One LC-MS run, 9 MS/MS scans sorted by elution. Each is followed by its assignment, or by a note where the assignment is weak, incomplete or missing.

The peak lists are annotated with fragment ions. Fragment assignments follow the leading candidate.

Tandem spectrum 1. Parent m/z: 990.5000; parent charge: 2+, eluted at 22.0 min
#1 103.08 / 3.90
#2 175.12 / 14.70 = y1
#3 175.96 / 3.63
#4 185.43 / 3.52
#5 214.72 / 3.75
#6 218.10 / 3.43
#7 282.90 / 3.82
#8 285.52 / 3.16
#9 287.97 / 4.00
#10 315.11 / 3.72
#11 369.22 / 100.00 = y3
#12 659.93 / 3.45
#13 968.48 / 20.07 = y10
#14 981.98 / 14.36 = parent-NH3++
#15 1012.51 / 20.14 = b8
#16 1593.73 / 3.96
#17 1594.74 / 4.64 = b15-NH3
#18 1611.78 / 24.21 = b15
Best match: TRRPKEEDPATGTGDPPR (0.60)

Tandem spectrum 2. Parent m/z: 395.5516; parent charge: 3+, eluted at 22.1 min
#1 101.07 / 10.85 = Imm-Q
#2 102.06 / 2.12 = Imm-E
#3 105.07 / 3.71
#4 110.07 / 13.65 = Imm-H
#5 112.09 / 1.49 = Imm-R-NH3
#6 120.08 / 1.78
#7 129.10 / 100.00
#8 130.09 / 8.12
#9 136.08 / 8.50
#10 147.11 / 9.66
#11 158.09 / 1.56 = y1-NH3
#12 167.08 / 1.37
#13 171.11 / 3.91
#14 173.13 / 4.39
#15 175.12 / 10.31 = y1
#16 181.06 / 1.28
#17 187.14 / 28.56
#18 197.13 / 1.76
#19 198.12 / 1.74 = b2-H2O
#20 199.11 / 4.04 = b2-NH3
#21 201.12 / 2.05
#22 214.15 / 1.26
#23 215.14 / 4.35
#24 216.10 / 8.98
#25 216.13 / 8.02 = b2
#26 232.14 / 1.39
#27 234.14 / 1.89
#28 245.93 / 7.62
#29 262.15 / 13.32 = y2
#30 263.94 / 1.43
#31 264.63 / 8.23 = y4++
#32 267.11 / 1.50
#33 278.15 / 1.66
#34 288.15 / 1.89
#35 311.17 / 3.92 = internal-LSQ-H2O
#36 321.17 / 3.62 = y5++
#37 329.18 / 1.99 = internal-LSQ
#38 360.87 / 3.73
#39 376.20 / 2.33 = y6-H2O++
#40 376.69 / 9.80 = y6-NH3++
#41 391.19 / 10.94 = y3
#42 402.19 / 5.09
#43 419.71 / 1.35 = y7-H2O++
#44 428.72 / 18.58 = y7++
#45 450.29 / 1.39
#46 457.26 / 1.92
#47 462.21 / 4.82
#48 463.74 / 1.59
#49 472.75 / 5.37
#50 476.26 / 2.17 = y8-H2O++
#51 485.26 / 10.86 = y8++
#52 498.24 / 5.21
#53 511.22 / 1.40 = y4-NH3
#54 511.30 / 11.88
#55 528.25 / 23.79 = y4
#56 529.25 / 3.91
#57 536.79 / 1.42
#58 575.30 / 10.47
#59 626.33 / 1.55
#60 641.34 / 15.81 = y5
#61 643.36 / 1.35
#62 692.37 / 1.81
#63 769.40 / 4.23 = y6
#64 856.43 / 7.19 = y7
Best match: SKLSQLHESR (0.99)

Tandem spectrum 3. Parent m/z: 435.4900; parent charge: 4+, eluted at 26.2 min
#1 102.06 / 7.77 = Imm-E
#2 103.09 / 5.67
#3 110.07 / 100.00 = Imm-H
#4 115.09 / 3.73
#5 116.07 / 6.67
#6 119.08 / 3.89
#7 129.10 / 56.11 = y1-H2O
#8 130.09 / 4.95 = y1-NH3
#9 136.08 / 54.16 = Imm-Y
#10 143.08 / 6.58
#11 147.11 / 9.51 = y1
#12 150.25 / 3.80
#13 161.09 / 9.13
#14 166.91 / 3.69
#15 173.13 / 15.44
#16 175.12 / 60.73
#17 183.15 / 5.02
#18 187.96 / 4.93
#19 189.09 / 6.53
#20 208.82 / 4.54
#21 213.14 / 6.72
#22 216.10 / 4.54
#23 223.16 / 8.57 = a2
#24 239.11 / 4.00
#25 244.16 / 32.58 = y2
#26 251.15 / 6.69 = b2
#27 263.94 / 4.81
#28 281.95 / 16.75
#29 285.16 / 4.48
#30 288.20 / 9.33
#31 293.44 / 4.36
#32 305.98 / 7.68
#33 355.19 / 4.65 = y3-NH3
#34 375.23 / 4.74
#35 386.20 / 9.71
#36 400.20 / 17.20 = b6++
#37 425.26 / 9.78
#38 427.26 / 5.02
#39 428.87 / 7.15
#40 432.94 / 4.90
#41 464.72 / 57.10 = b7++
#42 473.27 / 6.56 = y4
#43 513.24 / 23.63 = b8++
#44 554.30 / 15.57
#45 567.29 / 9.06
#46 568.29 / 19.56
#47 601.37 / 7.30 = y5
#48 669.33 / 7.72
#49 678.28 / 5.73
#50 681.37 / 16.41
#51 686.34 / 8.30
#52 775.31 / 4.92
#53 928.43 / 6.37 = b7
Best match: HIDRNYEPLKTQPK (0.90)

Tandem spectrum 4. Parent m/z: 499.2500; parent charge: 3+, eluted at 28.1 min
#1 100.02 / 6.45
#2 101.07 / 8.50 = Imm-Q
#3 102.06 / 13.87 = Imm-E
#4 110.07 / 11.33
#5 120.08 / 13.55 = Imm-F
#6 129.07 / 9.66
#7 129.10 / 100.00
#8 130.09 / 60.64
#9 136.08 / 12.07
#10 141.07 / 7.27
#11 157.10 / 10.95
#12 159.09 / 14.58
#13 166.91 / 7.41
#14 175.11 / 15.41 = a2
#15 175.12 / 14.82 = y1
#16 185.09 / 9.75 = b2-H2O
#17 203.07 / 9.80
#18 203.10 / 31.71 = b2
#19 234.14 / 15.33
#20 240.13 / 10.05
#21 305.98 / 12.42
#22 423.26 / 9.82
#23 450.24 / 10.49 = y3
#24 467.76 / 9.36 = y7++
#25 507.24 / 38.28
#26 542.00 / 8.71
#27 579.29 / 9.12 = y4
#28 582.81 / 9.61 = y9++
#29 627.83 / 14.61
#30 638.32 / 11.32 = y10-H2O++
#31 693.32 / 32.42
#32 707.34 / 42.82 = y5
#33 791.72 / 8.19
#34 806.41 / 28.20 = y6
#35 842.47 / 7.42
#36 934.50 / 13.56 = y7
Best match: TTETEKVQEFQR (0.99)

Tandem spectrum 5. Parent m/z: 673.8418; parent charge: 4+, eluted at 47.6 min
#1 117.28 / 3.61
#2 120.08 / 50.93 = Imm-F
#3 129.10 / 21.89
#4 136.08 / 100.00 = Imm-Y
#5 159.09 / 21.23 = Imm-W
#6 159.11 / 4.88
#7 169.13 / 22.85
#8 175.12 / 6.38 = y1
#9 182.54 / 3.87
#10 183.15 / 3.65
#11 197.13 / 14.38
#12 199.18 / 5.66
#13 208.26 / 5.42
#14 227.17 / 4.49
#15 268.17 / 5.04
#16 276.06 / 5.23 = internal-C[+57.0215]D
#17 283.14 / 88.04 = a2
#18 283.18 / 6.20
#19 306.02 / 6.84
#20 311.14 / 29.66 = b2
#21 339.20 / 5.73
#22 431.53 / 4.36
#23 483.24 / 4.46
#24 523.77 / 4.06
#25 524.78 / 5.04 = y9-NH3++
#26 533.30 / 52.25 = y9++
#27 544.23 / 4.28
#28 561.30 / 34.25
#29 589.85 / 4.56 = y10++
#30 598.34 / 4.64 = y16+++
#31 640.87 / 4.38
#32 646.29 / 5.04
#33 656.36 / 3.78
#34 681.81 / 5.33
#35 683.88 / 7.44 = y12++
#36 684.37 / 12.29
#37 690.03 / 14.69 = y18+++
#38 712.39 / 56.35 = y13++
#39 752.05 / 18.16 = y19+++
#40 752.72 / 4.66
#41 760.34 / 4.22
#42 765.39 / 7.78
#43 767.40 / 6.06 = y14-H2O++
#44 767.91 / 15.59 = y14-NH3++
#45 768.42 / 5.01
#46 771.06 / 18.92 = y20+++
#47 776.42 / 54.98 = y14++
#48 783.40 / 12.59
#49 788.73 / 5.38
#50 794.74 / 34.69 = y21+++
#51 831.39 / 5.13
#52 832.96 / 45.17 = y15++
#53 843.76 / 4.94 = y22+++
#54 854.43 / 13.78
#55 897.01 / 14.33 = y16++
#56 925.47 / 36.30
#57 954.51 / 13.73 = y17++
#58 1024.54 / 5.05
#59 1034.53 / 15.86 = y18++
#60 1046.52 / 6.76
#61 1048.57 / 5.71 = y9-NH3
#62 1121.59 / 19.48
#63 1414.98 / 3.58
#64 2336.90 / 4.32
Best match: YFAGWC[+57.0215]DKIQGSTIPINQARPNR (0.99)
Likely co-fragmented peptide: ILPVAASYSAVTR [z=2] - b2 at 227.17, y7 at 783.40, y8 at 854.43, y9 at 925.47, y10 at 1024.54, y11 at 1121.59

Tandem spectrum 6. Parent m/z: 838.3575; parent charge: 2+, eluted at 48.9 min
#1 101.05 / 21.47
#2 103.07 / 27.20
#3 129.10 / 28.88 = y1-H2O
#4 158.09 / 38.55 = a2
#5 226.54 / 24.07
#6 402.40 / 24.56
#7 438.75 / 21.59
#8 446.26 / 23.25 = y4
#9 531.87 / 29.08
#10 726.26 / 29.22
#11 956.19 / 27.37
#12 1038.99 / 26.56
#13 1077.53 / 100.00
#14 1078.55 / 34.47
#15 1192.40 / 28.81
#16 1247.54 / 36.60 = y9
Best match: NAENWC[+57.0215]YYEGLEK (0.60)

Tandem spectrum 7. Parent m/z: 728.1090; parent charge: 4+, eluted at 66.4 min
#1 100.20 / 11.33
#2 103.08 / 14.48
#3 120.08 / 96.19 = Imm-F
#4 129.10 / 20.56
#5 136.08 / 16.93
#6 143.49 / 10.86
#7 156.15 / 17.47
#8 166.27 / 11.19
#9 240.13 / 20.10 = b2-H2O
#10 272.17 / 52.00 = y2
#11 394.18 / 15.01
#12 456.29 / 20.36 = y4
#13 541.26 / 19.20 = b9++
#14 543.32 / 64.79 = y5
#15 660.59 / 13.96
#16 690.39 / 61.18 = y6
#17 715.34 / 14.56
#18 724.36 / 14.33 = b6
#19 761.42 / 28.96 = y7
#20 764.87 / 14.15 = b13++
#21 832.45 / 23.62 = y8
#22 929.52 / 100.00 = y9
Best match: KEEHLSIEDFTQAFGM[+15.9949]TPAAFSALPR (0.90)

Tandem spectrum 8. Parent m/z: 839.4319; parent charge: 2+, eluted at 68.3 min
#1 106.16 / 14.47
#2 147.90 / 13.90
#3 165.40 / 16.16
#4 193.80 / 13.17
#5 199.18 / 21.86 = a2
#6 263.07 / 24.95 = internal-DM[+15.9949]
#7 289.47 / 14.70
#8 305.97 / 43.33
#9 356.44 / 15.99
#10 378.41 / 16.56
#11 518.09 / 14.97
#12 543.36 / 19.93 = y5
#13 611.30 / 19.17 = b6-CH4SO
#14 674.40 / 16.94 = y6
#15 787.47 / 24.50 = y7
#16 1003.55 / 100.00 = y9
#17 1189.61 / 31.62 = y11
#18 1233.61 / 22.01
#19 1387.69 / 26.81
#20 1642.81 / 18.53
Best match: LLDM[+15.9949]GETDLMLAALR (0.90)

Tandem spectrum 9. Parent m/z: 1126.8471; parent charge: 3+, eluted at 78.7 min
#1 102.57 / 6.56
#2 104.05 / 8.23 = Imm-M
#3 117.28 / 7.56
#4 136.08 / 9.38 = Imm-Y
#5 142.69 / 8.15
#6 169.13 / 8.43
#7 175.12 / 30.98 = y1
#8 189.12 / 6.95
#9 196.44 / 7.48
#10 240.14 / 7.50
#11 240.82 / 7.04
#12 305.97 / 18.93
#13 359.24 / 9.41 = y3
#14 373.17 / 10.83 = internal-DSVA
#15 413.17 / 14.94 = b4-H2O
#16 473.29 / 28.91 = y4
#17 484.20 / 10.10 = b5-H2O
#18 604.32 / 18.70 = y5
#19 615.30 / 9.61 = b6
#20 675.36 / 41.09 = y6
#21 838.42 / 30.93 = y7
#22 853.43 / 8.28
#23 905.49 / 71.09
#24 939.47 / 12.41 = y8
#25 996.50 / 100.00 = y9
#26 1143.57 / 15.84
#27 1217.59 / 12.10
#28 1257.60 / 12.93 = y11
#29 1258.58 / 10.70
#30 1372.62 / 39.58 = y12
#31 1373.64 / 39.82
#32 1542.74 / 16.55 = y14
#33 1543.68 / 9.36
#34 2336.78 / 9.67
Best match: EDSVALYDAIMNAGQEEGIDNFGTYAMNALR (0.90)

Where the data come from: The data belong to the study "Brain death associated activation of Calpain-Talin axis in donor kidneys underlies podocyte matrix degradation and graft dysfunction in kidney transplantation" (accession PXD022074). The sample comes from Homo sapiens. Conditions of this sample: run type: fraction series; material: kidney cortex biopsy, pooled; fraction: gel slice 08. Protease: trypsin. Data were collected on Q Exactive HF.